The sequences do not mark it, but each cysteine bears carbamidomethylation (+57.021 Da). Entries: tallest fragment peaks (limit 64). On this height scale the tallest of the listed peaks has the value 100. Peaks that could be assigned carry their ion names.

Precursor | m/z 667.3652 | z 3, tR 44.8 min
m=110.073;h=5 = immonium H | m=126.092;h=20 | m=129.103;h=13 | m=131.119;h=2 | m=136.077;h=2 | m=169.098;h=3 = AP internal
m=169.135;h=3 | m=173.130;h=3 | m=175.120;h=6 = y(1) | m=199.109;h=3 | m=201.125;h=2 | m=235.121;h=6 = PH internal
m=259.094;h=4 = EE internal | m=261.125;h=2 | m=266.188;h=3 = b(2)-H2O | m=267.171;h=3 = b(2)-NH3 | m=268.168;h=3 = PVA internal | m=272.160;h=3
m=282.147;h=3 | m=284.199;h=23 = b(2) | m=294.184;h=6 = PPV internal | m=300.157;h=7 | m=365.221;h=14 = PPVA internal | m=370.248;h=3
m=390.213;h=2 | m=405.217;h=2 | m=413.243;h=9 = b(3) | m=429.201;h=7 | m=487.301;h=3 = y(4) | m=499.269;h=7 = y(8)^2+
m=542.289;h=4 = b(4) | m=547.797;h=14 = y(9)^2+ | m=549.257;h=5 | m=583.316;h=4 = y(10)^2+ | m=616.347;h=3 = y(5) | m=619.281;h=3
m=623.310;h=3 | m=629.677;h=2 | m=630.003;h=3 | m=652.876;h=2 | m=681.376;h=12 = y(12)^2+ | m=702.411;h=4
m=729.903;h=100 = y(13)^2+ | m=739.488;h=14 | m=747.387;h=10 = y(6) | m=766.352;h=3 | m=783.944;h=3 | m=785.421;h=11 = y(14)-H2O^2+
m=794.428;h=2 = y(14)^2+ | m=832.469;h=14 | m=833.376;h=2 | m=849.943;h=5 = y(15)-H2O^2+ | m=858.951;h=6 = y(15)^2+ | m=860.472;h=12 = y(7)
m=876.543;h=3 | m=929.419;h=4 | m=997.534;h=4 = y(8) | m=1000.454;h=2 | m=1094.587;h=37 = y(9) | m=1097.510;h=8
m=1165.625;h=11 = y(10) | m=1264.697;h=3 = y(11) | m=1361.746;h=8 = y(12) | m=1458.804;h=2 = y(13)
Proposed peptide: [Acetyl]-IKEEPPVAPHLMEQLAR, probability 0.98
Modifications: acetylation on the N-terminus
Calculated mass: 1999.0561 Da
Precursor error: +8.8 ppm
Share of listed intensity explained: 69%
Cleavages seen: 13 of 16
Species: Homo sapiens
Measured neutral mass: 1999.074 Da

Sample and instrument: Sampled organism(s): Homo sapiens. Enzyme used for proteolysis: trypsin. Fragmentation: HCD.